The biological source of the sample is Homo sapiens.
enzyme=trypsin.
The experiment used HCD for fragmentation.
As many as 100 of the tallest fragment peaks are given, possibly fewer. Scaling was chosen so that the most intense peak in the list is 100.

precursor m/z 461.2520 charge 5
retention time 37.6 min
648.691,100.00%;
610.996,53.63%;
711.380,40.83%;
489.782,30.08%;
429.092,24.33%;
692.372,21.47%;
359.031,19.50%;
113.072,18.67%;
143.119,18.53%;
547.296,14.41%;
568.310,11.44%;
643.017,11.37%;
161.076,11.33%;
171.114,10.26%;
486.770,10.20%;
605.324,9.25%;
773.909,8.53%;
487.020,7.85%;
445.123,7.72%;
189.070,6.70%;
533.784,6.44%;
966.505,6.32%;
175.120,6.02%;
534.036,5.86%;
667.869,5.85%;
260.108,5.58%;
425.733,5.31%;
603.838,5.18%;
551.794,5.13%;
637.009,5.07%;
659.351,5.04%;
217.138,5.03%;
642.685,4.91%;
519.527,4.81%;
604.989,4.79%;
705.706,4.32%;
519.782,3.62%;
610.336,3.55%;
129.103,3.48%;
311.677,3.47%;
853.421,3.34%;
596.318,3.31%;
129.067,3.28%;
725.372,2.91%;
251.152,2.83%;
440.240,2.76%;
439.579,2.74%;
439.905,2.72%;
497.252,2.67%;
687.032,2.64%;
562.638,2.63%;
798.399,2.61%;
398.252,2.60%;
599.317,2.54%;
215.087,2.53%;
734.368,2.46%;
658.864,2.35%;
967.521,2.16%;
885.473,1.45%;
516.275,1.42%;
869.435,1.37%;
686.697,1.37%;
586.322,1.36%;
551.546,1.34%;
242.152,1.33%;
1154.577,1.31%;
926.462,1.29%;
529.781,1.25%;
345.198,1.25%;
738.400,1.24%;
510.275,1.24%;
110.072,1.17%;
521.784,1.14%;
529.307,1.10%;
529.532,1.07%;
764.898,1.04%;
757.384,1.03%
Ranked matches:
1. VAGMLQRPDQLDKVEQYRR	0.99
Calculated monoisotopic mass: 2301.2012 Da
Matched intensity: 65%
Bond coverage: 13 of 18
Protein match: Exocyst complex component 3 (EXOC3, O60645)
Position in protein: 16-34
Taxon: Homo sapiens
Neutral mass: 2301.224 Da
Order taken from the database: V1-A2, P8-D9, V14-E15, Q16-R18
Peak labels: 175.120 [y1], 311.677 [y4++], 425.733 [y6++], 489.782 [y7++], 547.296 [y8++], 603.838 [y9++], 667.869 [y10++], 773.909 [y12++], 516.275 [y12+++], 568.310 [y13+++], 610.996 [y14+++], 648.691 [y15+++], 692.372 [y16+++], 711.380 [y17+++], 171.114 [b2], 605.324 [b11++], 734.368 [y5-NH3], 658.864 [y10-H2O++], 659.351 [y10-NH3++], 764.898 [y12-H2O++], 596.318 [b11-H2O++], 143.119 [a2], 129.067 [internal-AG], 161.076 [internal-GM-CO], 189.070 [internal-GM], 242.152 [internal-LQ], 260.108 [internal-AGM], 398.252 [internal-LQR], 497.252 [internal-QRPD]